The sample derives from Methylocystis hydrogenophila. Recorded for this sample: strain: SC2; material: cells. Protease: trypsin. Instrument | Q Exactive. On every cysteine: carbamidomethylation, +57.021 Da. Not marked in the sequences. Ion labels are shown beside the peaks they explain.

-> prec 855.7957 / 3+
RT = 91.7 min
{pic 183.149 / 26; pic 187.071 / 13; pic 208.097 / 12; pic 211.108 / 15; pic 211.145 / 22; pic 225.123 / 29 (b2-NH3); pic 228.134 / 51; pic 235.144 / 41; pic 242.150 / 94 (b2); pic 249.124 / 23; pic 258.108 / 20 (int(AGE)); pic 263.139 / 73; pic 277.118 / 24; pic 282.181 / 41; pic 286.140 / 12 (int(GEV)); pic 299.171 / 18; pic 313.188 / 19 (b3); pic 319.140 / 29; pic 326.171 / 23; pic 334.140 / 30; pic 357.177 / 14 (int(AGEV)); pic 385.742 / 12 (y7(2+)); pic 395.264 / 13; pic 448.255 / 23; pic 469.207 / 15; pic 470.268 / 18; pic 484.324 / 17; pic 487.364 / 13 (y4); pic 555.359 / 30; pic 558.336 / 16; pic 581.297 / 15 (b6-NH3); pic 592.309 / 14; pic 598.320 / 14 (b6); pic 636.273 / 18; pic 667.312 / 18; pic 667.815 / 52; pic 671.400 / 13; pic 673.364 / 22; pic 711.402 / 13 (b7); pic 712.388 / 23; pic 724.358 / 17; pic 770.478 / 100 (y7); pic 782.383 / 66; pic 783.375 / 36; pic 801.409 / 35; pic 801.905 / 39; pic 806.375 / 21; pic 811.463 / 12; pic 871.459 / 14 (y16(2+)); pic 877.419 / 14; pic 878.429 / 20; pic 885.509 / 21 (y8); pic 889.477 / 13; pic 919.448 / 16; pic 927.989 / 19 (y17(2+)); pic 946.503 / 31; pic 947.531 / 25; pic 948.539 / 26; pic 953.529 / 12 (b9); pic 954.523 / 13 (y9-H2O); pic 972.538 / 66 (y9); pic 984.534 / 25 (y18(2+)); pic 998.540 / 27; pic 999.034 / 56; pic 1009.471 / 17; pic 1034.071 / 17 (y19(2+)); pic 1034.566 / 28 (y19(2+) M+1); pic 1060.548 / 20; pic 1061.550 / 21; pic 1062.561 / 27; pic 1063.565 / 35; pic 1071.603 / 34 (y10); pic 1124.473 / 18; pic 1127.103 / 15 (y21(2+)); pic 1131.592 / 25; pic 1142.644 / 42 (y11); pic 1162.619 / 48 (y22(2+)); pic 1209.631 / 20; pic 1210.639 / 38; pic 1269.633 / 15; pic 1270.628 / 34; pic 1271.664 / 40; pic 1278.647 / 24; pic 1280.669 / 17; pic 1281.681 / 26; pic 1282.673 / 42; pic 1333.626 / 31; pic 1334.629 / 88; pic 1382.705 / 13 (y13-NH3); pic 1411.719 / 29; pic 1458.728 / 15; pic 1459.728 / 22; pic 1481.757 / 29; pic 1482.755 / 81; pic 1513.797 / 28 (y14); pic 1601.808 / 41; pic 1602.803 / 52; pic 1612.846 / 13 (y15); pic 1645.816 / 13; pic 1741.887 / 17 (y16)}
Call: LQAGEVLLEVNQEAVSDPADVLKK [99%]
Mods: none | Monoisotopic mass: 2564.3697 Da | Mass error: -1.7 ppm | Share of listed intensity explained: 28% | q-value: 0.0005 | Precursor neutral mass: 2564.365 Da | Residues whose order the peaks leave open: L1-Q2, G4-E5, N11-E13, P18-D20, V21-K24